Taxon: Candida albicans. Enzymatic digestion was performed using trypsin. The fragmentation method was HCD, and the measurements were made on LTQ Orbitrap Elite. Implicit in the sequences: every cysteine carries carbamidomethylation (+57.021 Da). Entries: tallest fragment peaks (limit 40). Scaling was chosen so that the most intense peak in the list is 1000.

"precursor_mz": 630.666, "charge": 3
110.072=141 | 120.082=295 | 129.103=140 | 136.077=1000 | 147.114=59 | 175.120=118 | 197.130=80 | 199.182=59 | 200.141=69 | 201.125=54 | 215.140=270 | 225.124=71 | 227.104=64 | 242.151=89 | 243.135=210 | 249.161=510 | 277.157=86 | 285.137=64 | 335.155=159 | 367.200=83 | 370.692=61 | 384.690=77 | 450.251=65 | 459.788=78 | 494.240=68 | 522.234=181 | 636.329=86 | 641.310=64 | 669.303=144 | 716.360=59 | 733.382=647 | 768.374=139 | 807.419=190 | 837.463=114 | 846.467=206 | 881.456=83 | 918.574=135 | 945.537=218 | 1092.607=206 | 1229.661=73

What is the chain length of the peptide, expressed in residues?
Residues: 15.

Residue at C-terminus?
Arginine, R.

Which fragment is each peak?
{"175.12": "y1 +R", "450.25": "y3 +FQ", "636.33": "y4 +W", "733.38": "y5 +P", "846.47": "y6 +I", "945.54": "y7 +V", "1092.61": "y8 +F", "1229.66": "y9 +H", "807.42": "y13^2+", "277.16": "b2 +IY", "716.36": "y5-17", "249.16": "a2", "227.10": "internal PE", "285.14": "internal HF", "522.23": "internal PEGTH", "669.30": "internal PEGTHF", "110.07": "imm(H)", "120.08": "imm(F)", "136.08": "imm(Y)"}

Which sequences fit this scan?
1. IYPEGTHFVIPWFQR (0.99)

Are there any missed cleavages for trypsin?
Missed cleavages: none.